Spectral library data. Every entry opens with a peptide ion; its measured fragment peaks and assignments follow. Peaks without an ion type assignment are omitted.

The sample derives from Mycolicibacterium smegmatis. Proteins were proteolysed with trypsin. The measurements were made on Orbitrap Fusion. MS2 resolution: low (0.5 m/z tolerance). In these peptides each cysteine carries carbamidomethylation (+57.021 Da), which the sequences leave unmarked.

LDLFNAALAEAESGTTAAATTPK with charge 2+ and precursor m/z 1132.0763
129.14(18) "y1-H2O"
201.16(27) "a2"
226.16(22) "y2-H2O"
229.14(45) "b2"
244.17(100) "y2"
342.28(44) "b3"
345.24(48) "y3"
446.30(53) "y4"
499.24(27) "y5-H2O"
517.35(76) "y5"
518.27(31) "y5 isotope"
586.34(50) "b5-NH3"
588.39(60) "y6"
657.32(35) "b6-NH3"
659.31(27) "y7"
674.36(37) "b6"
728.45(57) "b7-NH3"
729.34(33) "b7-NH3 isotope"
742.41(19) "y8-H2O"
745.38(52) "b7"
746.43(20) "b7 isotope"
760.45(24) "y8"
841.46(21) "b8-NH3"
858.49(17) "b8"
918.54(44) "y10"
919.46(19) "y10 isotope"
1005.49(54) "y11"
1006.58(41) "y11 isotope"
1134.57(43) "y12"
1135.58(29) "y12 isotope"
1205.69(53) "y13"
1206.63(49) "y13 isotope"
1334.71(59) "y14"
1335.67(36) "y14 isotope"
1405.71(51) "y15"
1406.70(46) "y15 isotope"
Confidence in the match: very high

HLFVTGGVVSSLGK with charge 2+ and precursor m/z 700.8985
129.10(43) "y1-H2O"
147.12(14) "y1"
204.14(29) "y2"
223.15(100) "a2"
251.13(92) "b2"
317.18(14) "y3"
380.24(40) "b3-H2O"
398.27(30) "b3"
404.15(19) "y4"
491.30(20) "y5"
497.32(18) "b4"
590.41(16) "y6"
692.12(17) "precursor-H2O^2"
811.40(20) "b8"
904.59(24) "y10"
1003.64(20) "y11"
1150.65(41) "y12"
1151.63(24) "y12 isotope"
1263.65(29) "y13"
1264.75(26) "y13 isotope"
Confidence in the match: very high

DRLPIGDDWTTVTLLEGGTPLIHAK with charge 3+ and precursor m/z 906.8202
130.07(43) "y1-NH3"
159.10(43) "imm W"
201.10(14) "y2-NH3"
339.76(17) "y6^2"
355.16(90) "y3"
356.09(31) "y3 isotope"
385.25(29) "b3"
468.26(29) "y4"
585.37(12) "b10^2"
595.43(30) "b5"
676.43(27) "b12-H2O^2"
678.43(55) "y6"
727.02(43) "b13-H2O^2"
735.99(38) "b13^2"
779.43(17) "y7"
836.48(15) "y8"
882.48(53) "b8"
893.49(100) "y9"
894.58(39) "y9 isotope"
1004.50(23) "y10-H2O"
1022.55(77) "y10"
1023.57(47) "y10 isotope"
1068.49(45) "b9"
1135.69(46) "y11"
1136.68(30) "y11 isotope"
1169.58(31) "b10"
1248.75(18) "y12"
1252.62(16) "b11-H2O"
1253.68(15) "b11-H2O isotope"
1270.59(18) "b11"
Confidence in the match: very high

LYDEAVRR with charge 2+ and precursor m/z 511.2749
136.11(61) "imm Y"
157.12(4) "y1-H2O"
175.13(58) "y1"
249.18(58) "a2"
251.25(25) "y4^2"
277.18(11) "b2"
306.81(16) "y5-H2O^2"
314.26(6) "y2-NH3"
315.83(100) "y5^2"
331.17(5) "y2"
373.26(18) "y6^2"
392.23(7) "b3"
413.22(6) "y3-NH3"
430.39(5) "y3"
454.87(47) "y7^2"
484.30(10) "y4-NH3"
501.37(12) "y4"
592.29(3) "b5"
613.38(14) "y5-NH3"
614.34(5) "y5-NH3 isotope"
630.32(10) "y5"
727.38(5) "y6-H2O"
728.39(44) "y6-NH3"
729.40(12) "y6-NH3 isotope"
745.42(21) "y6"
746.44(4) "y6 isotope"
830.45(3) "b7-NH3"
847.43(11) "b7"
891.51(27) "y7-NH3"
892.55(6) "y7-NH3 isotope"
908.47(7) "y7"
909.45(4) "y7 isotope"
Confidence in the match: very high